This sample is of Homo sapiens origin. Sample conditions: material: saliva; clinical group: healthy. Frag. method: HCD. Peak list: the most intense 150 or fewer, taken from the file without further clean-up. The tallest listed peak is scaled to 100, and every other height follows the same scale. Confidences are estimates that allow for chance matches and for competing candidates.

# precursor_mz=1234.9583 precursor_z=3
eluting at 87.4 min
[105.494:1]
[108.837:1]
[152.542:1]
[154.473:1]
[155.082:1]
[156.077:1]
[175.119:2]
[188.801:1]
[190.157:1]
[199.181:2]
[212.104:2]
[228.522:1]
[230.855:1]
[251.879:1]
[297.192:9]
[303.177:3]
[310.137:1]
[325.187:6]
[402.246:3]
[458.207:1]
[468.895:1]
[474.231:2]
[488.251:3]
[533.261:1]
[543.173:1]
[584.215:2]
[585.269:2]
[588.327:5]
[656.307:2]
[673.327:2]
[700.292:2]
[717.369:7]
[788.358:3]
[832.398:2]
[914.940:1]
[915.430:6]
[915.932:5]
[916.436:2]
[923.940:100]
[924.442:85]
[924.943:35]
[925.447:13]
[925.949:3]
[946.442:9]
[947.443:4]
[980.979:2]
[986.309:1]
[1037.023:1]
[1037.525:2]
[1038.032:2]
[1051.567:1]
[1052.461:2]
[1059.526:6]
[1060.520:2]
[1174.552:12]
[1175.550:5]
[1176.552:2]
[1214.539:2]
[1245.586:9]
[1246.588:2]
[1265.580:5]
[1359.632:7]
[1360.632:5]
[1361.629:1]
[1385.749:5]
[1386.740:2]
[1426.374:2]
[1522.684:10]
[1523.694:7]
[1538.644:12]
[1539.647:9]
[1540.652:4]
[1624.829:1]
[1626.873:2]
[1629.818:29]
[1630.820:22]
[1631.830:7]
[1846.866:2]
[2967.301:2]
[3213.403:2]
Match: [+43.0058]-ATLAGALASSSKEENRIIPGGIYDADLNDEWVQR
How sure: 0.90
PTMs: carbamylation on the N-terminus
Formula: C159H252N46O56
Error: +6.6 ppm
Intensity explained: 30%
Cleavages seen: 12 of 33
Protein: Cystatin-S (CST4, P01036)
Residues: 13-46
Protein's organism: Homo sapiens
Measured neutral mass: 3701.853 Da
Residues whose order the peaks leave open: A1-R16, I18-D24
Assigned peaks: y1 (175.119), y2 (303.177), y3 (402.246), y4 (588.327), y5 (717.369), y6 (832.398), y7 (946.442), y8 (1059.526), y9 (1174.552), y10 (1245.586), y17++ (980.979), y18++ (1037.525), b16 (1629.818), y16-H2O++ (915.430), PGG internal (212.104), IPGG internal (325.187), PGGIY internal (488.251), y16-H2O++ M+1 (915.932), y16-H2O++ M+2 (916.436), y7 M+1 (947.443), y18++ M+1 (1038.032), y9 M+1 (1175.550), y9 M+2 (1176.552), y10 M+1 (1246.588), b16 M+1 (1630.820), b16 M+2 (1631.830)